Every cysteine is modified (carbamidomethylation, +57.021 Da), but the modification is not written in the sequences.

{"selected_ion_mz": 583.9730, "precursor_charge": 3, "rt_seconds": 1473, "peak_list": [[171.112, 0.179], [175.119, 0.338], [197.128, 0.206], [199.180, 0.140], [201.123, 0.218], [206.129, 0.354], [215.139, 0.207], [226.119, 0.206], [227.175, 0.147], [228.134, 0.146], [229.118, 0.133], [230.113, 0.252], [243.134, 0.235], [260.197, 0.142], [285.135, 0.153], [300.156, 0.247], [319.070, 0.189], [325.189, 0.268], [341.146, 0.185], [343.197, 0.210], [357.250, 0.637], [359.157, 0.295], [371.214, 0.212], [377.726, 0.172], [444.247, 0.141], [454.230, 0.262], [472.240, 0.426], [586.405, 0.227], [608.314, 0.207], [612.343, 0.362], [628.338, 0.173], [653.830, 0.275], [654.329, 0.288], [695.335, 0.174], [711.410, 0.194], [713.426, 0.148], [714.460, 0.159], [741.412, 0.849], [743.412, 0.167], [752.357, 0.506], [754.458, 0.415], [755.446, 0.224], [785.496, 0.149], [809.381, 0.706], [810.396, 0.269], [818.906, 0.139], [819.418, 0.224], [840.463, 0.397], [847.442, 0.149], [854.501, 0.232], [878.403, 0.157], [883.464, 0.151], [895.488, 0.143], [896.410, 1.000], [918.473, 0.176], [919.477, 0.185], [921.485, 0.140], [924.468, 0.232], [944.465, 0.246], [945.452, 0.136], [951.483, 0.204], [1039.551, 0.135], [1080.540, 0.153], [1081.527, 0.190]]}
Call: LGELKEAISGGSTQTMK [99%]
Mods: none | Elemental formula: C73H128N20O27S | Theoretical neutral mass: 1748.8978 Da | Bonds covered: 10 of 16 | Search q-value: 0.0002 | Neutral mass: 1748.897 Da
Ions assigned: 608.314 (y5) | 695.335 (y6) | 752.357 (y7) | 809.381 (y8) | 896.410 (y9) | 1080.540 (y11) | 818.906 (y16^2) | 171.112 (b2) | 300.156 (b3) | 741.412 (b7) | 371.214 (b7^2) | 854.501 (b8) | 878.403 (y9-H2O) | 810.396 (y16-NH3^2)

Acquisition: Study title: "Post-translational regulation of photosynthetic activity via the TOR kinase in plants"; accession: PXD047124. Organism(s): Nicotiana benthamiana. Sample conditions: material: leaf. The digesting enzyme was trypsin. MS/MS on Q Exactive, fragmentation by HCD.